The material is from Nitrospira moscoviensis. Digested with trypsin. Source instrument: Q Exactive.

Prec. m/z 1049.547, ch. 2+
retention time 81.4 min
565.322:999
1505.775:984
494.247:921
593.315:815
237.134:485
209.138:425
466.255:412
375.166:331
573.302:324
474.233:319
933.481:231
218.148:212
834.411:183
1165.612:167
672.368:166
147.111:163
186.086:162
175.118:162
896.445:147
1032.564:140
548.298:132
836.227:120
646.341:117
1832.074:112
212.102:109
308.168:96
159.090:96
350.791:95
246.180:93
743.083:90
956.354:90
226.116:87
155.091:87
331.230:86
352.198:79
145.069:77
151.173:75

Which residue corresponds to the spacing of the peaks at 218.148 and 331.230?
Gap: 113.082 | Match: leucine or isoleucine (L/I) | Residue mass: 113.084

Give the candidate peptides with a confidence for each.
WGIHVPNYVVVTSADELAK - 99%

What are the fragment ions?
mz,ion
147.111,y1+
159.090,W immonium
209.138,int. HV-CO
212.102,int. PN
218.148,y2+
237.134,int. HV
308.168,int. GIH
331.230,y3+
375.166,int. PNY
466.255,a4+
474.233,int. VPNY
494.247,b4+
565.322,a5+
573.302,int. PNYVV
593.315,b5+
646.341,y6+
672.368,int. PNYVVV
834.411,y8+
933.481,y9+
1165.612,b10+
1505.775,y14+

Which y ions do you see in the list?
y1, y2, y3, y6, y8, y9 and y14.

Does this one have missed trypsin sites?
Zero.